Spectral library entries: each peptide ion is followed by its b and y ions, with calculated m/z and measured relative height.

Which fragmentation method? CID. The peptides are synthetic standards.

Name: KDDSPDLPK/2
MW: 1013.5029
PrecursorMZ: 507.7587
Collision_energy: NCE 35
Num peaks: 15
147.113 4 y1
244.129 44 b2
357.250 59 y3
359.156 17 b3
434.706 7 b8++
443.711 6 y8++
446.188 4 b4
472.277 13 y4
543.241 3 b5
569.329 17 y5
656.361 38 y6
658.268 82 b6
771.352 80 b7
868.405 20 b8
886.415 100 y8

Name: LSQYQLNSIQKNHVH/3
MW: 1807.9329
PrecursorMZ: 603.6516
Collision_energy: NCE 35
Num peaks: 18
201.123 5 b2
329.182 3 b3
438.246 1 y7++
481.762 4 y8++
492.245 4 b4
506.247 3 y4
538.783 17 y9++
595.325 7 y10++
620.304 2 b5
634.342 4 y5
659.355 27 y11++
733.388 7 b6
740.886 100 y12++
762.401 2 y6
777.905 5 b13++
804.916 77 y13++
827.439 23 b14++
848.432 58 y14++

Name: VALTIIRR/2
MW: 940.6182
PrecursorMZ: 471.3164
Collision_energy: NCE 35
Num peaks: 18
171.113 29 b2
175.119 86 y1
279.198 9 y4++
284.197 14 b3
329.722 28 y5++
331.220 14 y2
384.261 8 b7++
385.245 33 b4
386.264 68 y6++
421.782 69 y7++
444.304 42 y3
498.329 12 b5
557.388 29 y4
611.413 5 b6
658.436 37 y5
767.514 100 b7
771.520 12 y6
842.557 3 y7

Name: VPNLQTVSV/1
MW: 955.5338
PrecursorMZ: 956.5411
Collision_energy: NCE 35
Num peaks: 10
311.171 3 b3
424.255 13 b4
533.293 4 y5
552.314 29 b5
646.377 4 y6
653.362 43 b6
752.430 100 b7
760.420 1 y7
839.462 25 b8
857.473 12 y8

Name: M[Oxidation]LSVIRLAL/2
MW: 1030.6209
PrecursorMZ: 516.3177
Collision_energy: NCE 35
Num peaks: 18
203.139 4 y2
261.127 33 b2
316.223 2 y3
348.159 9 b3
358.710 5 b6++
386.258 2 y7++
415.252 35 b7++
447.227 8 b4
450.770 100 b8++
472.324 24 y4
560.311 7 b5
585.408 40 y5
684.477 34 y6
716.412 10 b6
771.509 86 y7
829.496 14 b7
884.593 3 y8
900.534 17 b8

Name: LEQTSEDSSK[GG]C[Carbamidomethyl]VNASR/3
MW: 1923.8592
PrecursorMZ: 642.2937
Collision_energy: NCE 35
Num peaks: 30
243.134 23 b2
262.151 4 y2
333.188 5 y3
353.669 3 y6++
371.193 8 b3
447.231 28 y4
472.240 7 b4
474.738 11 y7++
518.254 7 y8++
546.299 15 y5
559.272 4 b5
561.770 58 y9++
610.276 4 b10++
619.283 21 y10++
683.804 23 y11++
688.315 3 b6
690.291 3 b11++
706.330 25 y6
727.320 55 y12++
739.825 2 b12++
777.844 100 y13++
796.846 1 b13++
803.342 5 b7
841.874 66 y14++
890.374 3 b8
906.395 8 y15++
948.468 1 y7
977.406 2 b9
1122.532 1 y9
1219.544 1 b10

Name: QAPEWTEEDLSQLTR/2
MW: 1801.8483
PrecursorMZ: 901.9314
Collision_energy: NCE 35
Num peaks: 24
276.167 2 y2
389.251 5 y3
517.309 7 y4
596.296 1 y10++
604.341 18 y5
612.278 2 b5
689.336 4 y11++
713.325 2 b6
717.425 7 y6
802.384 100 y13++
832.452 11 y7
837.902 3 y14++
842.368 2 b7
961.495 11 y8
971.411 2 b8
1086.438 2 b9
1090.537 13 y9
1191.585 21 y10
1199.521 2 b10
1286.554 1 b11
1377.664 7 y11
1414.612 2 b12
1527.696 1 b13
1603.760 8 y13